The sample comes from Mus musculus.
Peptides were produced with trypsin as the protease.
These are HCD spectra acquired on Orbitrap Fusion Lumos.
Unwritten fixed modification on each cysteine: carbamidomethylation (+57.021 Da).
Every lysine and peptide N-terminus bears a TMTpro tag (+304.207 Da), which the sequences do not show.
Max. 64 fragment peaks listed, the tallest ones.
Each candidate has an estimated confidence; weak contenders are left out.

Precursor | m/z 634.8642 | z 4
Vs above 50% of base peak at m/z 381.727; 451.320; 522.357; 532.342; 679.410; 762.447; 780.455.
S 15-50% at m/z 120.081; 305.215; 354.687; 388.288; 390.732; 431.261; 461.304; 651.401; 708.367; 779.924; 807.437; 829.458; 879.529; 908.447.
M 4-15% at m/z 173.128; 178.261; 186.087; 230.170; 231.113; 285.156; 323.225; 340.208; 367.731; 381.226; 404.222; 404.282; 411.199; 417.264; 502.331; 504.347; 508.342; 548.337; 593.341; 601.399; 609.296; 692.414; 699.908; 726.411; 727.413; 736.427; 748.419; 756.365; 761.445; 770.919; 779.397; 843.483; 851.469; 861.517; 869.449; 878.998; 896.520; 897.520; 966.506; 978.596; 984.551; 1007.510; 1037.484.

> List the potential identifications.
VGAFTVVCKDAEEAK
Certainty: firm

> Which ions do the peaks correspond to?
120.081 -> immonium F; 305.215 -> intact tag; 404.282 -> b1; 451.320 -> y1; 461.304 -> b2; 504.347 -> a3; 522.357 -> y2; 532.342 -> b3; 548.337 -> internal-KD; 593.341 -> internal-CK; 651.401 -> y3; 679.410 -> b4; 699.908 -> y7 2+; 708.367 -> internal-CKD; 748.419 -> internal-KDAE; 762.447 -> b5-H2O; 770.919 -> y8-H2O 2+; 779.924 -> y8 2+; 780.455 -> b5; 807.437 -> internal-VCKD; 829.458 -> y9 2+; 843.483 -> b10 2+; 861.517 -> b6-H2O; 878.998 -> b11 2+; 879.529 -> b6; 966.506 -> y6; 978.596 -> b7